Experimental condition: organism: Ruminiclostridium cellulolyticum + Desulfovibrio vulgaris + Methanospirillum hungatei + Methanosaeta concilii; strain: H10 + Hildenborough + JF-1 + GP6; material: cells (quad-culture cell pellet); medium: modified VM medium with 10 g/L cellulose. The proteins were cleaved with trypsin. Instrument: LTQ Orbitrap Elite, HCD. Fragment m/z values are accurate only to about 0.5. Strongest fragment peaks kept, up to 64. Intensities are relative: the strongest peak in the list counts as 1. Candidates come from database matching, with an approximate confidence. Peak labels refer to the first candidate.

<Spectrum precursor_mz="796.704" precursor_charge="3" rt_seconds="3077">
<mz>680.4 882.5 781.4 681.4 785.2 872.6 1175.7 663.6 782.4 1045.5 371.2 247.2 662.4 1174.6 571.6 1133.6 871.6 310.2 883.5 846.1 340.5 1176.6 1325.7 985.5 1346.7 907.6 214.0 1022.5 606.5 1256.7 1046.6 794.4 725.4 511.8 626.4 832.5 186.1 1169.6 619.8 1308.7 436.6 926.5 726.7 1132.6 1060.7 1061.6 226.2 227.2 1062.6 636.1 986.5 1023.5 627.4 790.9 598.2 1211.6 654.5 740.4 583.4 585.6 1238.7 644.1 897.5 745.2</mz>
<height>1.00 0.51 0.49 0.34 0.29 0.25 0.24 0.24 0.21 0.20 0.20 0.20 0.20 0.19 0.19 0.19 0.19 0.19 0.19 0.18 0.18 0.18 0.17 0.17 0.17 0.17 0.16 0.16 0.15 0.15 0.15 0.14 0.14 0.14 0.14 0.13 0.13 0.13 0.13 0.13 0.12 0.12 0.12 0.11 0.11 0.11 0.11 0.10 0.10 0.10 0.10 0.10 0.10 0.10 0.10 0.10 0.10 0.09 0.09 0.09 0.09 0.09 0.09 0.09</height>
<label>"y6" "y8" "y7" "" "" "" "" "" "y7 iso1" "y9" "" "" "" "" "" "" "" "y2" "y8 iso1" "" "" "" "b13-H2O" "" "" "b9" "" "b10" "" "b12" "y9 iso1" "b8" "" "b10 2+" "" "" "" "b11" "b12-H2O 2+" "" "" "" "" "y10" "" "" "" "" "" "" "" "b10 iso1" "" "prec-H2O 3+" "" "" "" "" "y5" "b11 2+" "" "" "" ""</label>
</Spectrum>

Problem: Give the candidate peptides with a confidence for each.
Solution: ASGDNVHIIDFSSYTTPGTDYK - 99%

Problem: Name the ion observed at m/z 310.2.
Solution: Peak m/z 310.2 -> y2: the last 2 residues (YK), charge 1+.

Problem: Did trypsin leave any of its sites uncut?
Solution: None present.

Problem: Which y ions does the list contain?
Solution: y2, y5, y6, y7, y8, y9 and y10.

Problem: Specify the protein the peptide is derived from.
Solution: Glucanase (Ccel_0732, B8I7V4, Ruminiclostridium cellulolyticum), residues 266 to 287.